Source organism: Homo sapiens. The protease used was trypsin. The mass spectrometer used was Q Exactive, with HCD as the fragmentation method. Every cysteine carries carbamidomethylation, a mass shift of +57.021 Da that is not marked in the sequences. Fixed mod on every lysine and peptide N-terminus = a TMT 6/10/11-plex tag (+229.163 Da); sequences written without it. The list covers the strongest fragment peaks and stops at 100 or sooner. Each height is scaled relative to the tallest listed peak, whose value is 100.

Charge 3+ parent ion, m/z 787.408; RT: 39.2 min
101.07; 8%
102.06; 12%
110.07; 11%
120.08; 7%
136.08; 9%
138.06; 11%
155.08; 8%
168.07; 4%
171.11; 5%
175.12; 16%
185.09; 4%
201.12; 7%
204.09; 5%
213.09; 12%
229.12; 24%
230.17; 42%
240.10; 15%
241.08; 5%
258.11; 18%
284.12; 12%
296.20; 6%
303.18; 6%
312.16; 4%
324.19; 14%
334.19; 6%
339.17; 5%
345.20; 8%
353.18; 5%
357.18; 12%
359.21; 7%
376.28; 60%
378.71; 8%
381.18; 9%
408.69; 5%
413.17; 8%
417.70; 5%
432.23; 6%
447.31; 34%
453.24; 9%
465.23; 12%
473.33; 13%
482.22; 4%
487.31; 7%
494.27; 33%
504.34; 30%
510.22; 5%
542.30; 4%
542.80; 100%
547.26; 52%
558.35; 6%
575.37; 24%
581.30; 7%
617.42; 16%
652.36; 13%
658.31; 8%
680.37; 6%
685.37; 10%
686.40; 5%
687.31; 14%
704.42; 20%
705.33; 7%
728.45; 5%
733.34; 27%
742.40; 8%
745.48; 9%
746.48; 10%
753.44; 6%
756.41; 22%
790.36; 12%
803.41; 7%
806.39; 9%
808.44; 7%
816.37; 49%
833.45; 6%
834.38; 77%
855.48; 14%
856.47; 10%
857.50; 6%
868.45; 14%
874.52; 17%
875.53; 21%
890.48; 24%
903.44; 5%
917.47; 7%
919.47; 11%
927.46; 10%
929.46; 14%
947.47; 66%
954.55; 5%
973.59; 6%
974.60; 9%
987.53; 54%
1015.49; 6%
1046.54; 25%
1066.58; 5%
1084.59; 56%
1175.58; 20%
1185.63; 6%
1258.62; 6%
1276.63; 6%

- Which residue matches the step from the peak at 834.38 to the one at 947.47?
  Taking the difference yields 113.09, in agreement with leucine or isoleucine (L/I), residue mass 113.08.

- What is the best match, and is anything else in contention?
  DSDWTLVETPPGEEQAK 99%

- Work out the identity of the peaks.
  imm(Q) = 101.07; imm(E) = 102.06; internal PG = 155.08; internal VE-CO = 201.12; internal VE = 229.12; whole tag = 230.17; internal EQ-H2O = 240.10; internal EQ = 258.11; internal PGE = 284.12; b1 = 345.20; internal TPPG = 353.18; y1 = 376.28; internal PPGE = 381.18; internal PGEE = 413.17; b2 = 432.23; y2 = 447.31; y7++ = 494.27; internal PPGEE = 510.22; y8++ = 542.80; b3 = 547.26; y3-NH3 = 558.35; y3 = 575.37; y4-H2O = 686.40; y4 = 704.42; b4 = 733.34; a5 = 806.39; b5-H2O = 816.37; b5 = 834.38; y6 = 890.48; a6 = 919.47; b6-H2O = 929.46; b6 = 947.47; y7 = 987.53; b7 = 1046.54; y8-H2O = 1066.58; y8 = 1084.59; b8 = 1175.58; y9 = 1185.63; b9-H2O = 1258.62; b9 = 1276.63

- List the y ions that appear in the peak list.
  y1, y2, y3, y4, y6, y7, y8 and y9.

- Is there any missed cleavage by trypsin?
  Zero.